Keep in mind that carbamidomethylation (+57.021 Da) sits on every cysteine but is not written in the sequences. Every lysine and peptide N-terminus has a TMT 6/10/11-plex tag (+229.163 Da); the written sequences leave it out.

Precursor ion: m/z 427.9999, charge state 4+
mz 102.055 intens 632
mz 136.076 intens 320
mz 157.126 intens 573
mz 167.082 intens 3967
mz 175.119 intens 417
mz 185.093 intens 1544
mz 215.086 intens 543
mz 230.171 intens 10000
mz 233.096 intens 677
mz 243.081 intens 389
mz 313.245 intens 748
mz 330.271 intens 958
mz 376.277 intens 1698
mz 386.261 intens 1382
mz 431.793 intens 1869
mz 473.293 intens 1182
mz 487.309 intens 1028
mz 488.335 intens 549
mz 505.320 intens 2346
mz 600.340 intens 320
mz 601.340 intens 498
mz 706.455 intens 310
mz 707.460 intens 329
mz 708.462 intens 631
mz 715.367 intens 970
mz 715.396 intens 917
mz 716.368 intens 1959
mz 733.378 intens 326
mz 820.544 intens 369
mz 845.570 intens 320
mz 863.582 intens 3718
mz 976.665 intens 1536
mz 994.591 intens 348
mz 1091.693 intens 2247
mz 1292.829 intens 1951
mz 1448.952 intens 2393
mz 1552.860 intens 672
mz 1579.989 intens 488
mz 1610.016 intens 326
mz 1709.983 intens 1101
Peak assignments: intact tag at 230.171 | b4 at 715.396 | immonium E at 102.055 | y1 at 175.119 | y6 at 994.591 | immonium Y at 136.076
Best match: VRDDVAEYKR
Probability correct: 0.60
Observed mass: 1707.970 Da

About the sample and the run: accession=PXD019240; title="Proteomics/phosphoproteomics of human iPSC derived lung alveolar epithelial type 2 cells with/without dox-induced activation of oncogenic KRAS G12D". Taxon: Homo sapiens. Recorded for this sample: strain: iPSC line with NKX2-1 GFP and SFTPC tdTomato reporters; material: iPSC-derived alveolar epithelial type 2 cells; genotype: doxycycline-inducible KRAS G12D in AAVS1; extract: whole proteome; tmt mix: doxycycline vs vehicle. Proteolysis: trypsin. MS instrument: Q Exactive HF-X. The software merged each recognised isotope cluster into one peak at charge 1.